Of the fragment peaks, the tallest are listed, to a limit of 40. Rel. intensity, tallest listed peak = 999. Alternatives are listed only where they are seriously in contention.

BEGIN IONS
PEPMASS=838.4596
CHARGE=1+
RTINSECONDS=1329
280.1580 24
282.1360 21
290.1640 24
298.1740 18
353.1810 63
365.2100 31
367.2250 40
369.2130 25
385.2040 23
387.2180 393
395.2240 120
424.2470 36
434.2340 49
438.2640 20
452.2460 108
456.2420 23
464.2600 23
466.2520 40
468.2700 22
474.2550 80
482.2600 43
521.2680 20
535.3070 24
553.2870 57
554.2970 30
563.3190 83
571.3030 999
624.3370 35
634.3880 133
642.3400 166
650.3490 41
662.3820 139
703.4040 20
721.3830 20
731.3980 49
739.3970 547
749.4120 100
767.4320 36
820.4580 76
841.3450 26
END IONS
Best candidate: VPAPSPLSA
ID confidence: very strong
Mods: none | Molecular formula: C38H63N9O12 | Monoisotopic mass: 837.4596 Da | Mass error: -8.7 ppm | Intensity explained: 91% | Bonds covered: 8 of 8 | Observed mass: 837.452 Da
Fragment matches:
| m/z | ion |
|---|---|
| 280.16 | internal SPL-H2O |
| 290.16 | y3 |
| 298.17 | internal SPL |
| 353.18 | internal PAPS |
| 365.21 | b4 |
| 369.21 | y4-H2O |
| 385.20 | internal SPLS |
| 387.22 | y4 |
| 395.22 | internal PSPL |
| 424.25 | a5 |
| 434.23 | b5-H2O |
| 452.25 | b5 |
| 456.24 | y5-H2O |
| 474.26 | y5 |
| 482.26 | internal PSPLS |
| 553.29 | y6-H2O |
| 554.30 | y6-H2O iso1 |
| 563.32 | internal PAPSPL |
| 571.30 | y6 |
| 624.34 | y7-H2O |
| 634.39 | a7 |
| 642.34 | y7 |
| 662.38 | b7 |
| 721.38 | y8-H2O |
| 731.40 | b8-H2O |
| 739.40 | y8 |
| 749.41 | b8 |
| 820.46 | prec-H2O |

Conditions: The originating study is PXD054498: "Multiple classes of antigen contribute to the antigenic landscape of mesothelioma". Sampled organism(s): Homo sapiens. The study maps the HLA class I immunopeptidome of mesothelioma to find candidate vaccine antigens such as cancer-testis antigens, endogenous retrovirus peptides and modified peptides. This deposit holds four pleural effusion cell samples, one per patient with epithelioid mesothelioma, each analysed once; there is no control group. Recorded for this sample: material: pleural effusion cells; clinical group: epithelioid malignant pleural mesothelioma; extract: HLA class I peptides (W6/32 immunoprecipitation). Which protease was used? None; the peptides were measured undigested. The instrument was Bruker Daltonics timsTOF series.